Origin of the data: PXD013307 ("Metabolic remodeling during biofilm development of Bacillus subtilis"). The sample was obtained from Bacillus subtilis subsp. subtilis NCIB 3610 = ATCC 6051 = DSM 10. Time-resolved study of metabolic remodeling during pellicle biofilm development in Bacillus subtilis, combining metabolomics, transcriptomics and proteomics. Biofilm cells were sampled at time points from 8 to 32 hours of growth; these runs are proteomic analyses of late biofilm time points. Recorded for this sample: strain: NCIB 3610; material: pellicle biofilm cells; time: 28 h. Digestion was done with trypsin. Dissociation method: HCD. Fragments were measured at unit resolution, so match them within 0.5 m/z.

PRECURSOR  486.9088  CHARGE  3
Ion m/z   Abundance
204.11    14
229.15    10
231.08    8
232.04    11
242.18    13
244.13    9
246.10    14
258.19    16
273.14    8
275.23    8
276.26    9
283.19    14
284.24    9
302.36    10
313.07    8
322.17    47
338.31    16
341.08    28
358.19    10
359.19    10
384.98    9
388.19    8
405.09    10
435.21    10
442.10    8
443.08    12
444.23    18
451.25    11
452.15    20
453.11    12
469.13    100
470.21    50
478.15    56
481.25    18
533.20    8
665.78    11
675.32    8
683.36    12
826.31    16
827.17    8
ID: KFYETDAAKEEK
Confidence: 0.90
Formula: C65H99N15O23 | Error: +0.5 ppm | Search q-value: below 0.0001 | From protein: Stage II sporulation protein Q (spoIIQ, P71044) | Location: 94-105 | Species: Bacillus subtilis | Order taken from the database: F2-Y3, E4-D6, E10-K12
Identified fragments: {"341.08": "y9^3", "481.25": "precursor-H2O^3", "338.31": "y6^2", "665.78": "y11^2", "405.09": "y3", "276.26": "y2 or b2", "533.20": "y4", "675.32": "y6", "388.19": "y3-NH3"}